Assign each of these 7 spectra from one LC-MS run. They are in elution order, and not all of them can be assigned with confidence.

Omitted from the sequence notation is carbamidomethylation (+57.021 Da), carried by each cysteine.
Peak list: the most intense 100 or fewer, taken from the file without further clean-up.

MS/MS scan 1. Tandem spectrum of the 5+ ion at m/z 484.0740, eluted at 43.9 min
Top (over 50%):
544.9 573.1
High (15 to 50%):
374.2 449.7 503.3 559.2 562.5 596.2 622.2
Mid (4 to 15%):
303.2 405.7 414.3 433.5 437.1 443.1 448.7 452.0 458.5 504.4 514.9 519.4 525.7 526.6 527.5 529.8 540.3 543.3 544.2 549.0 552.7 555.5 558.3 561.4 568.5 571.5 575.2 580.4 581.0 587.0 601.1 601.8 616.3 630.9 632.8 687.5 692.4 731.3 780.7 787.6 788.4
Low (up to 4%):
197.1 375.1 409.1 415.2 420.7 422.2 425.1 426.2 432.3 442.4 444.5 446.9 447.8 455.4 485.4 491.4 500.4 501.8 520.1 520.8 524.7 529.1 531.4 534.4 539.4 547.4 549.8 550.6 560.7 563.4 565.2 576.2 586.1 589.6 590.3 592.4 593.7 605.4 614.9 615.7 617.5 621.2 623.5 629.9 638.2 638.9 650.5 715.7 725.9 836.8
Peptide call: unidentified

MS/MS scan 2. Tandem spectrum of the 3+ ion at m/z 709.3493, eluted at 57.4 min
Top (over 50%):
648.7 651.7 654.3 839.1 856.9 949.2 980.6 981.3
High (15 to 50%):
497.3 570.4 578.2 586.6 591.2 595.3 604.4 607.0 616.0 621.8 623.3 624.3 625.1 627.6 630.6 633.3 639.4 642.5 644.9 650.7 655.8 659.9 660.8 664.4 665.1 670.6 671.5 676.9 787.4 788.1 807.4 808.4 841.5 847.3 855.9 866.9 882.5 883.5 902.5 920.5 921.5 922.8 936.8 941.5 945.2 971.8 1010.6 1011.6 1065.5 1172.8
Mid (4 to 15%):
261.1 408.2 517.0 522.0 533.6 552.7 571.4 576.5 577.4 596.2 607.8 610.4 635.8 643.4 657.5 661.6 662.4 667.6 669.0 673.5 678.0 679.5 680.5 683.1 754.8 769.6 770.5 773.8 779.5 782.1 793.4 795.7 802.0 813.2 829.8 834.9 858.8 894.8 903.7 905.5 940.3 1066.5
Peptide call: DISVHHNKEEEIARETAF via the M+1 peak
Match probability: 0.99
Formula: C91H141N27O32 | Backbone bonds with an ion: 10 of 17 | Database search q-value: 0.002 | Protein's organism: Schizosaccharomyces pombe
Marked peaks:
mz,ion
533.6,y(9)^2
595.3,b(10)^2
623.3,y(5)
630.6,b(16)^3
633.3,y(16)^3
654.3,b(17)^3
659.9,b(11)^2
787.4,y(13)^2
807.4,y(7)
808.4,y(7) iso1
855.9,y(14)^2
905.5,y(15)^2
945.2,b(16)^2
949.2,y(16)^2
980.6,b(17)^2
1065.5,y(9)
1066.5,y(9) iso1

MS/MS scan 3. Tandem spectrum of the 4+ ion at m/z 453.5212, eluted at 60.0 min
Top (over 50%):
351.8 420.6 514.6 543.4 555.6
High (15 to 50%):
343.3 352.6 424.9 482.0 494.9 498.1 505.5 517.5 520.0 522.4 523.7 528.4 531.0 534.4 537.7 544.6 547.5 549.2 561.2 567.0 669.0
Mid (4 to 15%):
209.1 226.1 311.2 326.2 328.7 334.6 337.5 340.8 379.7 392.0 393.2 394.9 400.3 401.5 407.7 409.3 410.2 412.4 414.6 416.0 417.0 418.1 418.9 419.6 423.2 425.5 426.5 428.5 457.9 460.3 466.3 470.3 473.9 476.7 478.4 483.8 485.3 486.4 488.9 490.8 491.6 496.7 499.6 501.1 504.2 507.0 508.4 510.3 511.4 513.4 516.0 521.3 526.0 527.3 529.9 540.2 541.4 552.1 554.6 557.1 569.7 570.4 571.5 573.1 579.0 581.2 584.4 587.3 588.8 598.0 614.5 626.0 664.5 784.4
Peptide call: DKLKVAEPIN[Deamidated]NKSKLL
Match probability: 0.70
Could also be: DKLKVAEPINN[Deamidated]KSKLL (prob. 0.25)
Too few site-determining ions to place the modification firmly.
Protein's organism: Schizosaccharomyces pombe
Marked peaks for the first candidate:
mz,ion
226.1,b(2)-H2O
351.8,y(6)^2
460.3,y(4)
485.3,b(4)
514.6,y(9)^2
523.7,y(14)^3
555.6,b(10)^2
579.0,y(10)^2
584.4,b(5)
614.5,y(11)^2

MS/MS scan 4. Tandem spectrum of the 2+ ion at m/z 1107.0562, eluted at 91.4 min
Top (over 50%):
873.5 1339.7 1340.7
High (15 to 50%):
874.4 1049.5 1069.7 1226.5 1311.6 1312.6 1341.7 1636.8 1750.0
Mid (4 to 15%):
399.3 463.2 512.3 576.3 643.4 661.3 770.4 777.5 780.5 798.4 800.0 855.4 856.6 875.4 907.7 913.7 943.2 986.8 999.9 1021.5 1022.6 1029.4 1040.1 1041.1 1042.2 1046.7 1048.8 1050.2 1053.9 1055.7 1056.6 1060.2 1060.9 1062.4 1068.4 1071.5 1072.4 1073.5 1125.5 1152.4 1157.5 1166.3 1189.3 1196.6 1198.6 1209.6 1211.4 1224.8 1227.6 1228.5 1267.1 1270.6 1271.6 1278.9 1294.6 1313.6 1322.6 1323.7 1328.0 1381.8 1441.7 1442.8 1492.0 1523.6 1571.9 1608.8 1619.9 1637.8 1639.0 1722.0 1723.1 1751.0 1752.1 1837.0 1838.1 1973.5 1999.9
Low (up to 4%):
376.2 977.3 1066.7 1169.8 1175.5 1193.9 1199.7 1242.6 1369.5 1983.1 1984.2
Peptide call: DVLANEEGNRQIPSILSYHG via the M+1 peak
Match probability: 0.95
Formula: C95H150N28O33 | Backbone bonds with an ion: 11 of 19 | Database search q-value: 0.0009
Marked peaks:
mz,ion
376.2,y(3)
399.3,b(4)
463.2,y(4)
576.3,y(5)
855.4,y(8)-H2O
856.6,y(8)-H2O iso1
873.5,y(8)
874.4,y(8) iso1
1049.5,y(19)^2
1198.6,a(11)
1209.6,b(11)-NH3
1226.5,b(11)
1227.6,b(11) iso1
1270.6,y(11)
1271.6,y(11) iso1
1311.6,a(12)
1322.6,b(12)-NH3
1339.7,b(12)
1340.7,b(12) iso1
1441.7,y(13)
1442.8,y(13) iso1
1523.6,b(14)
1619.9,b(15)-NH3
1636.8,b(15)
1637.8,b(15) iso1
1750.0,b(16)
1751.0,b(16) iso1
1837.0,b(17)
1838.1,b(17) iso1
1983.1,b(18)-NH3
1984.2,b(18)-NH3 iso1
1999.9,b(18)

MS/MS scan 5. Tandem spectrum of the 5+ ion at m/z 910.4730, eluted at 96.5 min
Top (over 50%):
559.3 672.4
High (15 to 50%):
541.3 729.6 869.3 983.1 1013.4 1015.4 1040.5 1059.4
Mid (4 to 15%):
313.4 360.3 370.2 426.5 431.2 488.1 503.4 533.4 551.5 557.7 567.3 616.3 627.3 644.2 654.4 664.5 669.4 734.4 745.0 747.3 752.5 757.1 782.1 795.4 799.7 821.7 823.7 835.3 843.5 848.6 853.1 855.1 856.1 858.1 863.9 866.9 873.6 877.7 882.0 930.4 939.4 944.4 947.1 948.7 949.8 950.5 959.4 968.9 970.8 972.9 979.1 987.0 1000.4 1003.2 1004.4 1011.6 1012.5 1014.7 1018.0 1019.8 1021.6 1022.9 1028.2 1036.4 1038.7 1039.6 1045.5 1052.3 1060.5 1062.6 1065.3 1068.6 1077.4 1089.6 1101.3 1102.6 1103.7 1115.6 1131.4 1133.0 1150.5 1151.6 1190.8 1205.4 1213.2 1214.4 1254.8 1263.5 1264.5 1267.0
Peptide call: DYITKMPEHQKN[Deamidated]IYFITGESKQAVENSPFLEIFRAKKF
Match probability: 0.30
Could also be: DYITKMPEHQ[Deamidated]KNIYFITGESKQAVENSPFLEIFRAKKF (prob. 0.20); DYITKMPEHQKNIYFITGESKQAVENSPFLEIFRAKKF via the M+1 peak (prob. 0.15); DYITKMPEHQKNIYFITGESKQAVEN[Deamidated]SPFLEIFRAKKF (prob. 0.10)
Marked peaks for the first candidate:
mz,ion
747.3,y(19)^3
752.5,b(6)
1012.5,y(17)^2 or b(16)^2
1038.7,y(8)
1102.6,y(28)^3
1115.6,b(9)
1151.6,y(9)
1213.2,y(21)^2
1263.5,b(21)^2 or y(22)^2

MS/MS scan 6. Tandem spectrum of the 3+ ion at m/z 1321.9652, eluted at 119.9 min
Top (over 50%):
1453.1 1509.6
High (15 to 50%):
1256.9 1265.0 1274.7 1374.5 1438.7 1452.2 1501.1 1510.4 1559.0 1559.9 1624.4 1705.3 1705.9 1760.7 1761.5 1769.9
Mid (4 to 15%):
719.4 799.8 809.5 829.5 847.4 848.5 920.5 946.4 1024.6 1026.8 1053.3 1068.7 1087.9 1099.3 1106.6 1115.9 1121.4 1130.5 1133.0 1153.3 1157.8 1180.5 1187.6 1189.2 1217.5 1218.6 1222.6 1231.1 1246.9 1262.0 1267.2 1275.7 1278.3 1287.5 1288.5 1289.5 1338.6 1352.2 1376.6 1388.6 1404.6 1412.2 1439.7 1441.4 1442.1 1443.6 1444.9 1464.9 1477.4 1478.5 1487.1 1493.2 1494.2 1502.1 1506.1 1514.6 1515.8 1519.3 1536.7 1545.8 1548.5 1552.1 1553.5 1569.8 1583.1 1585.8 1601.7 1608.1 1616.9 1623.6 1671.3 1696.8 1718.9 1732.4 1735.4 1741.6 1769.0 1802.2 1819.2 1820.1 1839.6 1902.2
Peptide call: DLVVQYEVN[Deamidated]PEEGLNCGGAYLKLLAEPTHGEM[Oxidation]SNSI
Match probability: 0.40
Could also be: DLVVQYEVNPEEGLN[Deamidated]CGGAYLKLLAEPTHGEM[Oxidation]SNSI (prob. 0.10); DLVVQYEVNPEEGLNCGGAYLKLLAEPTHGEM[Oxidation]SNSI via the M+1 peak (prob. 0.10); DLVVQYEVNPEEGLNCGGAYLKLLAEPTHGEM[Oxidation]SN[Deamidated]SI (prob. 0.05)
Marked peaks for the first candidate:
mz,ion
847.4,b(7)
946.4,b(8)
1217.5,y(11)
1218.6,y(11) iso1
1274.7,y(24)^2
1287.5,b(11)
1338.6,b(24)^2
1374.5,b(25)^2
1438.7,b(26)^2
1452.2,y(27)^2
1487.1,b(27)^2
1509.6,y(28)^2
1514.6,y(14)
1515.8,y(14) iso1
1569.8,b(14)-NH3
1623.6,y(30)^2
1705.3,y(31)^2
1819.2,y(33)^2

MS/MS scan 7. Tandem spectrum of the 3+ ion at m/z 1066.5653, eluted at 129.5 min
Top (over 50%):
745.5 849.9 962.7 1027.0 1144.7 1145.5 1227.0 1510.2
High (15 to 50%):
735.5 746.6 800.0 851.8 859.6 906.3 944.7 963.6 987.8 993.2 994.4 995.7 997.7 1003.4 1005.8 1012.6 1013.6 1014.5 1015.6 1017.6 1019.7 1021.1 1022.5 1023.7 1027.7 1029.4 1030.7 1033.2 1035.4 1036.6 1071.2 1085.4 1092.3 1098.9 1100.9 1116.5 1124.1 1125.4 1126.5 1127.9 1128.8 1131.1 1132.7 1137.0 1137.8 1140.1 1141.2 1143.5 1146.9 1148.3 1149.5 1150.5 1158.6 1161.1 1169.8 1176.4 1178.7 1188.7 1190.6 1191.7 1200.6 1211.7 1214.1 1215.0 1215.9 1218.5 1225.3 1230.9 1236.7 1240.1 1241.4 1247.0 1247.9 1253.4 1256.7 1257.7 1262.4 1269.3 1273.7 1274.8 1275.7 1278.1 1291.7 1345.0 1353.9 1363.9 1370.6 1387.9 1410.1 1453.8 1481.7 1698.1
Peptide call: DLAAFEAALRPDTNLVLIESPTNPRISIC via the M+1 peak
Match probability: 0.98
Formula: C140H230N38O45S | Backbone bonds with an ion: 9 of 28 | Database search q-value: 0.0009 | Protein's organism: Schizosaccharomyces pombe
Marked peaks:
mz,ion
745.5,y(6)
746.6,y(6) iso1
800.0,y(14)^2 or b(15)^2
849.9,b(16)^2
859.6,y(7)
906.3,b(17)^2
962.7,b(18)^2
1027.0,b(19)^2
1144.7,y(10)
1145.5,y(10) iso1
1148.3,y(20)^2
1169.8,b(22)^2
1227.0,b(23)^2
1273.7,y(11)
1274.8,y(11) iso1
1410.1,b(26)^2
1510.2,b(28)^2
1698.1,b(16)

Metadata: The sample was taken from Schizosaccharomyces pombe OY26. Digestion enzyme: Asp-N. The mass spectrometer used was LTQ Orbitrap Elite, with CID as the fragmentation method. Fragment masses are of low resolution, good to about 0.5 m/z.